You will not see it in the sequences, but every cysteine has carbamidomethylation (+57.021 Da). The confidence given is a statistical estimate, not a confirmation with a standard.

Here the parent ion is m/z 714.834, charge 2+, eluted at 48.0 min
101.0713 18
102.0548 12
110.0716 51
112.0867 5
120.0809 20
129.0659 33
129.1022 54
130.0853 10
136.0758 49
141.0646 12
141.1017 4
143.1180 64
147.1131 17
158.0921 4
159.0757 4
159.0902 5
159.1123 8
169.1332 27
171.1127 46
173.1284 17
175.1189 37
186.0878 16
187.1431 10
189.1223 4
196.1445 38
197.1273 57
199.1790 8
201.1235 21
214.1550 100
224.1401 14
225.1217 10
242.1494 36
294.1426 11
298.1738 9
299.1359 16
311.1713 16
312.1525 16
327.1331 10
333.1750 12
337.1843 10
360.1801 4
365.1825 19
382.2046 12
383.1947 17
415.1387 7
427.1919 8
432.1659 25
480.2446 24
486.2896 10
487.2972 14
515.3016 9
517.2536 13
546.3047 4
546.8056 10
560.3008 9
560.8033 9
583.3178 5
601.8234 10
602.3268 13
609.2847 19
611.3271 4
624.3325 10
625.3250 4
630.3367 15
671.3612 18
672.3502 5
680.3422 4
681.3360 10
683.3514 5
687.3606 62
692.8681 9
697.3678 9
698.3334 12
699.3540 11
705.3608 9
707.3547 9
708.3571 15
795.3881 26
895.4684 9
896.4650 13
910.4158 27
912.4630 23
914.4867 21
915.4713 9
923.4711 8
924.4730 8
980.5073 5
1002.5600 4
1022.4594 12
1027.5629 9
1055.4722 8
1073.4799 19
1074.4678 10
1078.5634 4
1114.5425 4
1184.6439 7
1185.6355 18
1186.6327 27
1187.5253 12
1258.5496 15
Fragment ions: 147.1131 -> y1 | 333.1750 -> y3 | 480.2446 -> y4 | 609.2847 -> y5 | 708.3571 -> y6 | 795.3881 -> y7 | 910.4158 -> y8 | 1073.4799 -> y9 | 1187.5253 -> y10 | 1258.5496 -> y11 | 171.1127 -> b2 | 242.1494 -> b3 | 129.1022 -> y1-H2O | 130.0853 -> y1-NH3 | 1055.4722 -> y9-H2O | 224.1401 -> b3-H2O | 143.1180 -> a2 | 214.1550 -> a3 | 102.0548 -> immonium E | 120.0809 -> immonium F | 136.0758 -> immonium Y
Hits: {"AVANYDSVEFGEK": 0.99}
Elemental formula: C63H93N15O23
Theoretical neutral mass: 1427.6569 Da
Intensity explained: 36%
Protein's organism: Dreissena polymorpha
Observed mass: 1427.653 Da

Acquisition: The material is from Dreissena polymorpha. The proteins had been digested by trypsin. Spectra were acquired on Q Exactive.